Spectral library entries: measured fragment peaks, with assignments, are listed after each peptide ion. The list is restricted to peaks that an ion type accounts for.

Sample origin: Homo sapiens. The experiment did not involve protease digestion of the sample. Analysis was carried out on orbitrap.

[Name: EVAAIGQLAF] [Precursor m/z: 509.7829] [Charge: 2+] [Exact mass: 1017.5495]
72.081(127) V immonium
84.045(48) E-H2O immonium
86.097(999) L/I immonium
101.071(36) Q immonium
102.055(23) a1
120.081(721) F immonium
166.087(603) y1
185.129(95) internal AI
186.088(133) internal GQ
201.124(175) a2
211.108(33) b2-H2O
229.118(90) b2
237.124(249) y2
242.149(23) internal QL
256.165(24) internal AAI
282.145(170) b3-H2O
299.172(144) internal IGQ
300.156(55) b3
353.182(205) b4-H2O
370.209(53) internal AIGQ
371.193(149) b4
466.266(118) b5-H2O
484.276(97) b5
541.297(31) b6
652.329(44) b7-NH3
669.358(139) b7
P(correct): 0.99

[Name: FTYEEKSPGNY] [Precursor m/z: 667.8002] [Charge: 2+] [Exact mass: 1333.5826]
120.081(633) F immonium
136.076(999) Y immonium
182.082(140) y1
221.129(447) a2
231.114(147) b2-H2O
237.123(115) internal TY-CO
240.133(39) internal EK-H2O
249.124(226) b2
258.145(39) internal EK
265.118(174) internal TY
269.125(30) internal PGN
279.099(29) y2-NH3
293.113(144) internal YE
296.124(24) y2
422.157(22) internal YEE
450.198(376) y4
537.231(129) y5
550.250(36) internal YEEK
665.326(79) y6
794.369(188) y7
885.400(47) b7
905.396(67) y8-H2O
923.406(164) y8
1086.469(136) y9
P(correct): 0.99

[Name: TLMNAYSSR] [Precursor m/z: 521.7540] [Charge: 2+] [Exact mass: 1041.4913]
74.061(110) a1
86.097(194) L/I immonium
104.053(124) M immonium
136.076(125) Y immonium
175.120(21) y1
187.145(999) a2
215.140(381) b2
246.091(39) internal MN
317.130(24) internal MNA
349.184(68) y3
512.247(183) y4
583.285(231) y5
697.327(538) y6
811.347(58) y7-NH3
828.367(971) y7
P(correct): 0.99

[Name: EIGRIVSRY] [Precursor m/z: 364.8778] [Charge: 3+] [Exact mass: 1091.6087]
84.045(161) E-H2O immonium
86.097(999) L/I immonium
102.056(72) a1
112.087(59) R-NH3 immonium
136.076(105) Y immonium
182.081(39) y1
187.108(71) internal VS
214.130(65) internal GR
219.626(35) b4-H2O^2+
225.123(71) b2-H2O
244.141(36) internal SR
321.157(32) y2-NH3
338.184(13) y2
397.236(12) y6^2+
408.185(17) y3-NH3
425.215(720) y3
425.748(279) y7^2+
438.246(776) b4-H2O
482.286(13) y8^2+
524.277(254) y4
551.329(237) b5-H2O
637.369(120) y5
P(correct): 0.99

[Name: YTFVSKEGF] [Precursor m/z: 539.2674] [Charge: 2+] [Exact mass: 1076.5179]
84.043(97) E-H2O immonium
84.081(180) K-NH3 immonium
102.056(135) E immonium
120.081(577) F immonium
136.076(999) Y immonium
166.086(129) y1
237.124(460) a2
247.108(138) b2-H2O
265.119(181) b2
327.167(36) internal SKE-H2O
345.177(43) internal SKE
394.176(92) b3-H2O
444.246(52) internal VSKE
480.241(129) y4
567.278(436) y5
648.334(74) y6-H2O
666.349(246) y6
813.413(252) y7
P(correct): 0.99